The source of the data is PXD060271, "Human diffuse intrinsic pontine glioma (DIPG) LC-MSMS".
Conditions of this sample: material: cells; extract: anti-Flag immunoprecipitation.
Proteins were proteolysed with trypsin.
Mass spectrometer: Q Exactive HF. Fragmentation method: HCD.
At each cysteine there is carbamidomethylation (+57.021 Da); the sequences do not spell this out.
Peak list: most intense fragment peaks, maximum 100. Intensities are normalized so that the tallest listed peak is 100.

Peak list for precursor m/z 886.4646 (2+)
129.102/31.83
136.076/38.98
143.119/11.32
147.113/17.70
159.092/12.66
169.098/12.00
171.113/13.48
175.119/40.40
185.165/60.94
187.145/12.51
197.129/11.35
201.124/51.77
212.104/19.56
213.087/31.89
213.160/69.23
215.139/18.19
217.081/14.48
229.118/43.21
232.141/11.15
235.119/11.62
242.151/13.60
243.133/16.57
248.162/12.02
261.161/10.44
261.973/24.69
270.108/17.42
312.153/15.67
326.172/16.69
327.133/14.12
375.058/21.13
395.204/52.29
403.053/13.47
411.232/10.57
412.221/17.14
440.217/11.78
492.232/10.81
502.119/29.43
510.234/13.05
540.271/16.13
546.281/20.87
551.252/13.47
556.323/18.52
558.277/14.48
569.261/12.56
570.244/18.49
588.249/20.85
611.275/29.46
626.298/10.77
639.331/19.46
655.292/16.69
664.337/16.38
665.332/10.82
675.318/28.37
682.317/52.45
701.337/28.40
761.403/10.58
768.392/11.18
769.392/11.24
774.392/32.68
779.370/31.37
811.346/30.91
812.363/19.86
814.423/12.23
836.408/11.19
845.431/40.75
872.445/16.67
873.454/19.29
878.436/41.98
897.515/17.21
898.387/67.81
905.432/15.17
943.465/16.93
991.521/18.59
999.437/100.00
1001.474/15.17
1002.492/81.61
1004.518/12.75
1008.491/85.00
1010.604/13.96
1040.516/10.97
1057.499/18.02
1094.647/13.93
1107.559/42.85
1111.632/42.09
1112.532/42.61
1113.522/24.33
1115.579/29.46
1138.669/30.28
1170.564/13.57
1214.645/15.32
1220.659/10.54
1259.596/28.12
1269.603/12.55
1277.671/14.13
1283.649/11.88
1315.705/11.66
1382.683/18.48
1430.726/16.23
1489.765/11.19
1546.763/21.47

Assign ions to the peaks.
147.113 [y1]; 248.162 [y2]; 492.232 [y4]; 655.292 [y5]; 905.432 [y7]; 1002.492 [y8]; 1115.579 [y9]; 1214.645 [y10]; 1315.705 [y11]; 1430.726 [y12]; 229.118 [b2]; 558.277 [b5]; 129.102 [y1-H2O]; 540.271 [b5-H2O]; 639.331 [b6-H2O]; 201.124 [a2]; 136.076 [immonium Y]

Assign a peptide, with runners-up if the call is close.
{"DLLDTVLPHLYN[Deamidated]ETK": "90%"}

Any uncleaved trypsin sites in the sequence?
There are none.

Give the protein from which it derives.
Cullin-associated NEDD8-dissociated protein 1 (CAND1, Q86VP6), residues 1043 to 1057.

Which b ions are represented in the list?
b2 and b5.